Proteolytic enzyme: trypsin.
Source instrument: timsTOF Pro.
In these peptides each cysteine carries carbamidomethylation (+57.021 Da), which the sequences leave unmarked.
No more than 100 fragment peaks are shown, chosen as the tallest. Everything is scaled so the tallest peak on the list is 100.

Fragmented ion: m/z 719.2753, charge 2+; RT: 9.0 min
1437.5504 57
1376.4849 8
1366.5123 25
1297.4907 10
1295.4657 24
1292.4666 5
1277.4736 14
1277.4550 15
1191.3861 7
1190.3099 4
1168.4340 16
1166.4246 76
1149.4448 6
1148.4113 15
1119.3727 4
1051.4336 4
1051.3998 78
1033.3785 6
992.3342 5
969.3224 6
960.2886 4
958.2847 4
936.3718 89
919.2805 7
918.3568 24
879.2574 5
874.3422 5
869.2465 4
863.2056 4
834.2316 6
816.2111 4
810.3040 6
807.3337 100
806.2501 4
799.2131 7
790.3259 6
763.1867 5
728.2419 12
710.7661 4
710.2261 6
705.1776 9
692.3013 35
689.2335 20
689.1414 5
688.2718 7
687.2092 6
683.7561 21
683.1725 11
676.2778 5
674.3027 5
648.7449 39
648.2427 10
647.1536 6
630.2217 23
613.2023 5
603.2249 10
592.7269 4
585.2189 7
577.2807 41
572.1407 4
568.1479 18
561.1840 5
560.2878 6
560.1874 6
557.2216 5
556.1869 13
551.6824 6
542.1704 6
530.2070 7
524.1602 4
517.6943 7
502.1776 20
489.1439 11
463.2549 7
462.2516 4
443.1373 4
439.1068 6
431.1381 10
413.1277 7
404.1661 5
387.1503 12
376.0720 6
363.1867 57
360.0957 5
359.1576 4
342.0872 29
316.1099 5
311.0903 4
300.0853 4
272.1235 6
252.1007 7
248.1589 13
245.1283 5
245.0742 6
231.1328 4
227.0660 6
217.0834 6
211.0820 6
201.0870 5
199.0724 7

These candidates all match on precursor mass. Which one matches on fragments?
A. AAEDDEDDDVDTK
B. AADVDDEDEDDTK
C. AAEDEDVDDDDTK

A; AAEDDEDDDVDTK.

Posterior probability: 99%
Annotation: int(AE) 201.0870, int(ED-H2O) 227.0660, y2-NH3 231.1328, int(ED) 245.0742, y2 248.1589, b3 272.1235, int(AED) 316.1099, y3 363.1867, b4 387.1503, y7++ 404.1661, int(AEDD) 431.1381, y4 462.2516, int(EDDE) 489.1439, b5 502.1776, y9-NH3++ 517.6943, y5 577.2807, b6-H2O 613.2023, y11++ 648.2427, y6-H2O 674.3027, y12++ 683.7561, y6 692.3013, parent-NH3++ 710.7661, b7-H2O 728.2419, y7 807.3337, y8-H2O 918.3568, y8 936.3718, b9-H2O 958.2847, y9-H2O 1033.3785, y9 1051.3998, y10-H2O 1148.4113, y10 1166.4246, y11-H2O 1277.4736, y11 1295.4657, y12 1366.5123, parent 1437.5504